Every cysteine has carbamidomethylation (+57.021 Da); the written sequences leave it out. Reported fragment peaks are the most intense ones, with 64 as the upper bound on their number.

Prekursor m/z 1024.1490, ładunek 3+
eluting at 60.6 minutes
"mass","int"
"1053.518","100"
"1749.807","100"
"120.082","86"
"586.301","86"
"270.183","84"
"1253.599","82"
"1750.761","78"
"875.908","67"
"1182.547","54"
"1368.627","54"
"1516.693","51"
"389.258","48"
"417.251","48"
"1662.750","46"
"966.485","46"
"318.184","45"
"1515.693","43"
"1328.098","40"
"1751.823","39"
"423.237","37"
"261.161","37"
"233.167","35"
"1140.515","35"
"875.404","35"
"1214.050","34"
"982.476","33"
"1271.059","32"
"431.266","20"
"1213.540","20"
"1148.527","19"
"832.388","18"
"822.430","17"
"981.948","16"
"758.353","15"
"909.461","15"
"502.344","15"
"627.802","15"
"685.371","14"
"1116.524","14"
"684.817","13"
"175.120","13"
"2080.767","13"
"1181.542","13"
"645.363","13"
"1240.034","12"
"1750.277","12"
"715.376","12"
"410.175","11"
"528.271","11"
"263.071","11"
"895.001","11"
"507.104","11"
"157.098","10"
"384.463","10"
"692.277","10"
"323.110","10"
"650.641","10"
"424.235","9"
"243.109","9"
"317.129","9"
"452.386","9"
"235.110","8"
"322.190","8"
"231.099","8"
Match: VGIFLDM[+15.9949]GMQNVSFFDAESGSHVYTFR (prob. 55%) or VGIFLDMGM[+15.9949]QNVSFFDAESGSHVYTFR (prob. 40%)
Labelled peaks (best match): y1 175.120, y2 322.190, y3 423.237, y4 586.301, y5 685.371, y6 822.430, y7 909.461, y8 966.485, y9 1053.518, y11 1253.599, y12 1368.627, y12++ 684.817, y13 1515.693, y13++ 758.353, y14 1662.750, y15 1749.807, y15++ 875.404, y21++ 1213.540, y22++ 1271.059, b2 157.098, b3 270.183, b4 417.251, b6 645.363, y21-CH4SO++ 1181.542, a4 389.258, internal-IF-CO 233.167, internal-SF 235.110, internal-QN 243.109, internal-IF 261.161, internal-DM[+15.9949] 263.071, internal-GMQ 317.129, internal-GIF 318.184, internal-FFD 410.175, internal-GIFL 431.266, imm(F) 120.082, y15++ isotope 875.908, y21++ isotope 1214.050, y13 isotope 1516.693

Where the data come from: organism=Homo sapiens. Protease for the digest: trypsin. Peptides were fragmented with HCD.